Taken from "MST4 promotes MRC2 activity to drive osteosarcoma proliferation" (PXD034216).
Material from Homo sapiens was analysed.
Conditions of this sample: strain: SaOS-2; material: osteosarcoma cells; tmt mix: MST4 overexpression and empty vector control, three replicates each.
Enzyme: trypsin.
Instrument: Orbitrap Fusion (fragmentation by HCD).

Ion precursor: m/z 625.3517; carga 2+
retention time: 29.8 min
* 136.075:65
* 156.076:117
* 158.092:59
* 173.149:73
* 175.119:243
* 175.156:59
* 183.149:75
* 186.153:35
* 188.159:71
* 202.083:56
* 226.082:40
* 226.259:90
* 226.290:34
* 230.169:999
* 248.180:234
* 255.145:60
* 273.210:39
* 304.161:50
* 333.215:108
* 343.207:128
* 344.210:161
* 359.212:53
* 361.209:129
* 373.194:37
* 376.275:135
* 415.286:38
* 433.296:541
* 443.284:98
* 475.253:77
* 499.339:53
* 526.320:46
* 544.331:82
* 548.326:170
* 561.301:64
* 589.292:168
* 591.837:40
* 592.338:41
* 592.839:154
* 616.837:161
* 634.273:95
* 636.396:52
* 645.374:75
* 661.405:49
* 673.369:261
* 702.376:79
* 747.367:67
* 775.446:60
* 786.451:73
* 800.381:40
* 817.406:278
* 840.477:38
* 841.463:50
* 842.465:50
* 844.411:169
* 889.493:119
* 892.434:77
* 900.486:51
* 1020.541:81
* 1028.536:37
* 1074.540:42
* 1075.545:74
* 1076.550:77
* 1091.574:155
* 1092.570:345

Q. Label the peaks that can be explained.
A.
y(1)	376.28
y(2)	433.30
y(3)	548.33
y(4)	661.41
y(5)	775.45
y(6)	889.49
b(1)	361.21
b(2)	475.25
b(3)	589.29
b(4)	702.38
b(5)	817.41
y(2)-H2O	415.29
b(5)-NH3	800.38
a(1)	333.22
a(3)	561.30
parent-NH3++	616.84
whole tag	230.17

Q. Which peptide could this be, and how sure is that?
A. (+229.16)-MNNIDGK(+229.16)
P(correct): 99%

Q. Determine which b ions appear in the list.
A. b1, b2, b3, b4 and b5.

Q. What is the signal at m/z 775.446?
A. The peak at m/z 775.446 is the ion y(5), which here means the last 5 residues (NIDGK), charge 1+.